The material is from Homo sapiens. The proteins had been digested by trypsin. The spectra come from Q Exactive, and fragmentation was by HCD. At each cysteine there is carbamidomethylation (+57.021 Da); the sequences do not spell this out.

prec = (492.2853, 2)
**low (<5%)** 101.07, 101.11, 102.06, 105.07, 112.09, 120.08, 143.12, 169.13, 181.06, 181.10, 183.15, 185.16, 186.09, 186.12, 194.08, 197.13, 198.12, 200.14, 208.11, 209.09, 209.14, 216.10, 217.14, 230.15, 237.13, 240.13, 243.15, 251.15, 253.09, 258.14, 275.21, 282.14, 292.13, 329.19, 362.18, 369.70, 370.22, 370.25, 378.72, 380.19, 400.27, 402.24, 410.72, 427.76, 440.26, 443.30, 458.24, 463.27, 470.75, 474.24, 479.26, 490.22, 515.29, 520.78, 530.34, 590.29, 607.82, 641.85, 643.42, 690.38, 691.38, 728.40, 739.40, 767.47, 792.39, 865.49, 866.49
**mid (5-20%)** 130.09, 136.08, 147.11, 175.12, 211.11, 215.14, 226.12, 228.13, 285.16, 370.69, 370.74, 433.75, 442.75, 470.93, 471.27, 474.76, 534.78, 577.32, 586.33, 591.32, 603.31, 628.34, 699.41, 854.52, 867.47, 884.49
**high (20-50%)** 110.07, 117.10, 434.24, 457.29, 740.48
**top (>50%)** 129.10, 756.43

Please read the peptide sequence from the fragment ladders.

Taking the precursor at m/z 492.2853 with its charge of 2+, we get a neutral mass of 982.556 Da.

y ions: C-terminus first, starting mass water plus a proton (19.018):
y1 147.11: +128.09 = K
y3 400.27: +253.16 = tentatively P + R, order unknown
y4 457.29: +57.02 = G
y5 586.33: +129.04 = E
y6 699.41: +113.08 = L/I
y7 756.43: +57.02 = G
y8 884.49: +128.06 = Q
Between the last y ion and the whole peptide (MH+): 99.07 = V

Stepping through the b ions from the N-terminus, beginning from a proton (1.007):
b2 228.13: +227.12 = tentatively A + R, or L/I + N, or Q + V, order unknown
b3 285.16: +57.03 = G

Reading, N- to C-terminus: VQGLEG<gap 253.16>K (unresolved stretches are given as masses). L is written for L/I.

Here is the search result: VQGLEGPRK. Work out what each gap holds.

PR accounts for the 253.16 gap (calc. 253.154).
Its calculated mass is 982.556 Da, and the precursor gives 982.556.

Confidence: very high, 99%
Peak annotations: 101.07 = imm. Q | 101.11 = imm. K | 102.06 = imm. E | 112.09 = imm. R-NH3 | 129.10 = y1-H2O | 130.09 = y1-NH3 | 147.11 = y1 | 186.09 = internal QG | 200.14 = a2 | 211.11 = b2-NH3 | 228.13 = b2 | 285.16 = b3 | 378.72 = y7²⁺ | 400.27 = y3 | 410.72 = b8-NH3²⁺ | 433.75 = y8-H2O²⁺ | 434.24 = y8-NH3²⁺ | 440.26 = y4-NH3 | 442.75 = y8²⁺ | 457.29 = y4 | 586.33 = y5 | 699.41 = y6 | 756.43 = y7 | 866.49 = y8-H2O | 867.47 = y8-NH3 | 884.49 = y8